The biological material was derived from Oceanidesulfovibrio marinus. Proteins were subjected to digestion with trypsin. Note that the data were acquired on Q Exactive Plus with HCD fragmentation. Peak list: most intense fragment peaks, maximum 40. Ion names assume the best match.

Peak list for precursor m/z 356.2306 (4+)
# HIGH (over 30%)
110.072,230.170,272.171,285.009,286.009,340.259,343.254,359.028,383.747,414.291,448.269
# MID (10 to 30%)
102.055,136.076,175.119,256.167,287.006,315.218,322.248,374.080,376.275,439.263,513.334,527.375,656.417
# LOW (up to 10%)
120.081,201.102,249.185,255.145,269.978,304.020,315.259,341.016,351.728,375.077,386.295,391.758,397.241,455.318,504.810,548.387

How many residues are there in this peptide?
Residues: 8.

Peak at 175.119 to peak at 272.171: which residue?
The peaks are 97.052 apart, matching proline (P) with residue mass 97.053.

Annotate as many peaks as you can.
y1 +R	175.12
y2 +P	272.17
y3++ +K[TMT6plex]	315.22
y4++ +H	383.75
y4+++	256.17
y5++ +E	448.27
y6++ +L	504.81
b1 +[TMT6plex]-L	343.25
b2 +A	414.29
b3 +L	527.38
b4 +E	656.42
b5++ +H	397.24
y2-NH3	255.15
y5-H2O++	439.26
a1	315.26
a2	386.30
parent-H2O++++	351.73
int K[TMT6plex]P	455.32
immonium E	102.06
immonium H	110.07
whole tag	230.17

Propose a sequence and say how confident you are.
1. [TMT6plex]-LALEHK[TMT6plex]PR	0.99